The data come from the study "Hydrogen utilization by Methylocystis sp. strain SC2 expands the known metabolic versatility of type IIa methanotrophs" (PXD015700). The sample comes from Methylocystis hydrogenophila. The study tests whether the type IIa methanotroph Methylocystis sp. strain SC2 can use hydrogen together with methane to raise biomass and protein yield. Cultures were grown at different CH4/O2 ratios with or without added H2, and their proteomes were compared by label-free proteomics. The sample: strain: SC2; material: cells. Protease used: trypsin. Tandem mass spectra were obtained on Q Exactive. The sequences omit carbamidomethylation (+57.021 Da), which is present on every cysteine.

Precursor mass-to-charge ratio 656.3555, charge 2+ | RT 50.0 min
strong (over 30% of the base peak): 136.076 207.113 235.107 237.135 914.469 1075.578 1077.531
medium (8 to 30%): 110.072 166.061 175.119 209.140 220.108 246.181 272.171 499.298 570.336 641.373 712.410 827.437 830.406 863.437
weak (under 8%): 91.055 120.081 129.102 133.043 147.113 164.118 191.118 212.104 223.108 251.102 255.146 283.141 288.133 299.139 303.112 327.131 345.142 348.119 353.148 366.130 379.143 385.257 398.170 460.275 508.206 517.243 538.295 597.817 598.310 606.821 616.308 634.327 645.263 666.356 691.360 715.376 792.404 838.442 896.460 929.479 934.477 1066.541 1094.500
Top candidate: VHPNASFVVDVK
Estimated probability: 0.90
Modifications: none
Chemical formula: C60H94N16O17
Calculated mass: 1310.6983 Da
Error: -1.4 ppm
Cleavages seen: 5 of 11
Order not shown by the fragments: P3-V8, V9-D10
Explained peaks: 110.072 (imm H), 120.081 (imm F), 129.102 (y1-18), 147.113 (y1), 209.140 (a2), 237.135 (b2), 246.181 (y2), 283.141 (internal PNA), 460.275 (y4), 517.243 (internal PNASF), 538.295 (y10(2+)), 597.817 (y11-18(2+)), 598.310 (y11-17(2+)), 606.821 (y11(2+)), 616.308 (internal PNASFV), 934.477 (b9-17), 1066.541 (b10), 1075.578 (y10)